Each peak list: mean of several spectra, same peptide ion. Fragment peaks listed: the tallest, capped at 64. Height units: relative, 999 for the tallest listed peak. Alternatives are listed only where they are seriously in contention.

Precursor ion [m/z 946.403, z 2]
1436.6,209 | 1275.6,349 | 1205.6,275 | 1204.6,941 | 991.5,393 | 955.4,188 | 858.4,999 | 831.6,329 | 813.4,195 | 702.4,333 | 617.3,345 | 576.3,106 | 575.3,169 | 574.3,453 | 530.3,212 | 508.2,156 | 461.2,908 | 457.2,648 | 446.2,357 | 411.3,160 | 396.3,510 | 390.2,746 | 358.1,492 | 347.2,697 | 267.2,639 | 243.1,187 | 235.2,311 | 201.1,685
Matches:
1. Q[Gln->pyro-Glu]MDVC[Carbamidomethyl]ADVC[Carbamidomethyl]QQIAGGEK	99%
Mods: cyclisation to pyroglutamate on Q1, carbamidomethylation on C5 and carbamidomethylation on C9 | Share of listed intensity explained: 50% | Source protein: Phospho-2-dehydro-3-deoxyheptonate aldolase, Phe-sensitive (aroG, P0AB91)
Marked peaks: 1204.6 y11; 461.2 y5; 390.2 y4; 457.2 b4; 358.1 b3; 574.3 y6; 1275.6 y12; 617.3 b5; 702.4 y7; 1205.6 y11 isotope; 813.4 y8-NH3; 243.1 b2; 575.3 y6 isotope

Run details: The sample under study is from Escherichia coli. These are HCD spectra. Fragment tolerance: 0.5 m/z.